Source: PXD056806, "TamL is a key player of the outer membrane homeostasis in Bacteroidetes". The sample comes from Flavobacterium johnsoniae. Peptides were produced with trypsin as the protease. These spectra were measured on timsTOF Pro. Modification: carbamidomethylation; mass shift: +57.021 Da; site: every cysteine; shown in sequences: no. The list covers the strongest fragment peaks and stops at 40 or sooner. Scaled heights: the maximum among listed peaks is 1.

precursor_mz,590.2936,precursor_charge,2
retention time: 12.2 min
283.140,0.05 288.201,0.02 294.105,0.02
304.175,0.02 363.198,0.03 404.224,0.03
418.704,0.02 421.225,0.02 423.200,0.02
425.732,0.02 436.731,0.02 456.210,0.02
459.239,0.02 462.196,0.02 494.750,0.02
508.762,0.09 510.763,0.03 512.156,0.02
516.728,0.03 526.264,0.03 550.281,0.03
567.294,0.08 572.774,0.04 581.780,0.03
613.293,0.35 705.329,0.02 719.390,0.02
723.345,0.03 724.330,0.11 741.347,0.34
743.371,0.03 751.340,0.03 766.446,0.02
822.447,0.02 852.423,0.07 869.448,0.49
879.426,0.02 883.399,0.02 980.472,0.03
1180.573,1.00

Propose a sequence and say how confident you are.
YFKQSYTSR 0.99

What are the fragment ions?
mz,ion
363.198,y3
526.264,y4
613.293,y5
741.347,y6
869.448,y7
508.762,y8²⁺
567.294,b4
723.345,y6-H2O
724.330,y6-NH3
852.423,y7-NH3
421.225,b3-H2O
283.140,a2
581.780,precursor-NH3²⁺

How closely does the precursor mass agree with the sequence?
Error +0.5 ppm vs. calculated m/z 590.2933.

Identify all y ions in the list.
y3, y4, y5, y6, y7 and y8.

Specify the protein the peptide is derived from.
Transporter (SAMN05444388_102590, A0A1M5JLB0), residues 68 to 76; the same sequence is also encoded elsewhere (other genes: 1).

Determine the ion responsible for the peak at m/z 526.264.
The signal at m/z 526.264 corresponds to y4, namely the last 4 residues (YTSR), charge 1+.